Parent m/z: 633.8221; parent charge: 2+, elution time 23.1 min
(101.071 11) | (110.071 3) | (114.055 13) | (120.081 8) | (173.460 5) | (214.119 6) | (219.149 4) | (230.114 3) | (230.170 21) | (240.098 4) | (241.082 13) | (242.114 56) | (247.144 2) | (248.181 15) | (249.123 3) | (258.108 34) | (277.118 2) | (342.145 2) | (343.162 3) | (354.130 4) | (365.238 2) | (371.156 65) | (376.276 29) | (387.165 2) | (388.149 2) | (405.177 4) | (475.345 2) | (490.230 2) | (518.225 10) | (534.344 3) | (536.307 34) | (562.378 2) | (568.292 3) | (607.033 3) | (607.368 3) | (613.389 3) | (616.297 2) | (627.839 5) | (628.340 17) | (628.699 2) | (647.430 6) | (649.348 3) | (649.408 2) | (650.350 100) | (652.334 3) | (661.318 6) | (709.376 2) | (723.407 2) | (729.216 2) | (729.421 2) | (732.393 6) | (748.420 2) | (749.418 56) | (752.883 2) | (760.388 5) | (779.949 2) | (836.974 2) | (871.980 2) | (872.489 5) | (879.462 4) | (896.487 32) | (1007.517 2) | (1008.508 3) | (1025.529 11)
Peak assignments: [(101.071, "immonium Q"), (114.055, "b1+"), (120.081, "immonium F"), (214.119, "a2+"), (219.149, "FV-CO internal"), (230.114, "QE-CO internal"), (230.170, "intact tag"), (240.098, "QE-H2O internal"), (242.114, "b2+"), (247.144, "FV internal"), (249.123, "EF-CO internal"), (258.108, "QE internal"), (277.118, "EF internal"), (343.162, "a3+"), (354.130, "b3-NH3+"), (371.156, "b3+"), (376.276, "y1+"), (387.165, "QEF-H2O internal"), (405.177, "QEF internal"), (490.230, "a4+"), (518.225, "b4+"), (536.307, "y2+"), (568.292, "y7-H2O++"), (650.350, "y3+"), (732.393, "y4-NH3+"), (749.418, "y4+"), (879.462, "y5-NH3+"), (896.487, "y5+"), (1007.517, "y6-H2O+"), (1008.508, "y6-NH3+"), (1025.529, "y6+")]
Ranking:
1) [+42.0106]-AQEFVNC[+57.0215]K[+229.1629], near certain, 99%
Modified residues: acetylation on the N-terminus, carbamidomethylation on C7 and a TMT 6/10/11-plex tag on K8; Precursor mass error: +1.5 ppm; Protein match: Glutaredoxin-1 (GLRX, P35754); Species: Homo sapiens; Measured neutral mass: 1265.630 Da

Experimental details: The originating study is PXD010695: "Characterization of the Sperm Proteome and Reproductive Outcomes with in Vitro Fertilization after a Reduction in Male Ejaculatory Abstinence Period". This one is from Homo sapiens. The sample: material: sperm from semen; clinical group: normal. Enzyme used for proteolysis: trypsin. Instrument used: Orbitrap Fusion. Fragmentation used: HCD.